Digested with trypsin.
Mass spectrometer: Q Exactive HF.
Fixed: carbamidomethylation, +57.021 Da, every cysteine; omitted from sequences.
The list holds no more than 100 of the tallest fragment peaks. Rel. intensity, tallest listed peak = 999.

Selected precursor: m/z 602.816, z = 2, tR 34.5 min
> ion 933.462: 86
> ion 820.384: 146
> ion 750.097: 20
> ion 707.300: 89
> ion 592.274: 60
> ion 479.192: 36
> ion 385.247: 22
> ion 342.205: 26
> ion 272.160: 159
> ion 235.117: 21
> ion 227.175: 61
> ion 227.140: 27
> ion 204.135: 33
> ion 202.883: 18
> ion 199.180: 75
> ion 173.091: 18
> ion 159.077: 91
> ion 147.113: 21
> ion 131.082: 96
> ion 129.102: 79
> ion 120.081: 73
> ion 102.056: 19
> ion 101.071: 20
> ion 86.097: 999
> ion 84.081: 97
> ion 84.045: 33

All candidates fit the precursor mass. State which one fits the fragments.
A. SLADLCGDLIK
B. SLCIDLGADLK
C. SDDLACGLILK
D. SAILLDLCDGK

SAILLDLCDGK, option D. Matched b and y ion counts: 3 for A, 1 for B, 1 for C and 10 for D.

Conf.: 0.99
Fragment ions: 84.081 is immonium K-NH3 | 86.097 is immonium L/I | 129.102 is y1-H2O+ | 131.082 is a2+ | 147.113 is y1+ | 159.077 is b2+ | 199.180 is int(IL-CO) | 204.135 is y2+ | 227.175 is int(IL) | 272.160 is b3+ | 342.205 is int(LLD) | 385.247 is b4+ | 479.192 is y4+ | 592.274 is y5+ | 707.300 is y6+ | 820.384 is y7+ | 933.462 is y8+